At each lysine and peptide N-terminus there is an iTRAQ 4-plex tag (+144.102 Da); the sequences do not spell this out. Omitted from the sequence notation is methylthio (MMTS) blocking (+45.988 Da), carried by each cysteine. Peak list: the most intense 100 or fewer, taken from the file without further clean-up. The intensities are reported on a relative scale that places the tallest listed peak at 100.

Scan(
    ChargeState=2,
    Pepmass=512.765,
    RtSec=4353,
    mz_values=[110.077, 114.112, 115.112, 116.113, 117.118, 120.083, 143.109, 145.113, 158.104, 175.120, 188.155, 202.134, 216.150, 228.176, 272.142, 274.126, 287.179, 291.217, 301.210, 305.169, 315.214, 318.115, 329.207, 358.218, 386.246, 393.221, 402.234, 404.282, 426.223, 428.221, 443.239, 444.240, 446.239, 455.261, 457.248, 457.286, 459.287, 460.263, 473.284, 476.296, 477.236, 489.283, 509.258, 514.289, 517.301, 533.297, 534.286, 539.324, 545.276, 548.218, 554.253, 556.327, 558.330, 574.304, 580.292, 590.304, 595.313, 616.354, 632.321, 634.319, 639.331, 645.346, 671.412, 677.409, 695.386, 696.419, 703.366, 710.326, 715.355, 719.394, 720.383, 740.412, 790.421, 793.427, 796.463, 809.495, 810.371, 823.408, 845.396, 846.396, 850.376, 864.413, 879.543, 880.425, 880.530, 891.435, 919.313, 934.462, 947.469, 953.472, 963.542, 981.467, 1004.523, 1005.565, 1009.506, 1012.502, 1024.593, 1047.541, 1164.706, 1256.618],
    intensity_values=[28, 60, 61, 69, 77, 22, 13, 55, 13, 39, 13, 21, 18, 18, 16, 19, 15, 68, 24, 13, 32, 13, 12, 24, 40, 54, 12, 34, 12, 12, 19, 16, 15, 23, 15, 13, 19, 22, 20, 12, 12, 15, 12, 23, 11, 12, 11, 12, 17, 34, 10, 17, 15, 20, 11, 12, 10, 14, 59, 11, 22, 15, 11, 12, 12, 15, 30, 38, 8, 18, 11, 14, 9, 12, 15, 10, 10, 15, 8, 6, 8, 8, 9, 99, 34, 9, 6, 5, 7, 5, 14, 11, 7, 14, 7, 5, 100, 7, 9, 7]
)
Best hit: GLAMDAFR (firm, 99%)
Molecular formula: C42[13C]3H73N12[15N]O12S
Matched intensity: 30%
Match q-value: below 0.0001
From protein: Polyamine aminopropyltransferase (speE, A0A2W1K744)
Residues: 241-248
Measured neutral mass: 1023.515 Da
Order not fixed by the main ion series: none
Annotated peaks: 117.118 tag reporter | 116.113 tag reporter | 115.112 tag reporter | 114.112 tag reporter | 632.321 b_5 | 393.221 y_3 | 386.246 b_3 | 175.120 y_1 | 710.326 y_6 | 315.214 b_2 | 703.366 b_6 | 120.083 imm F | 202.134 b_1 | 823.408 y_7 | 517.301 b_4

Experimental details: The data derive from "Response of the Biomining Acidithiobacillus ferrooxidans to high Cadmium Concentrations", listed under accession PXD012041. The sample under study is from Acidithiobacillus ferrooxidans ATCC 53993. Enzymatic digestion was performed using trypsin. Data acquired on TripleTOF 5600.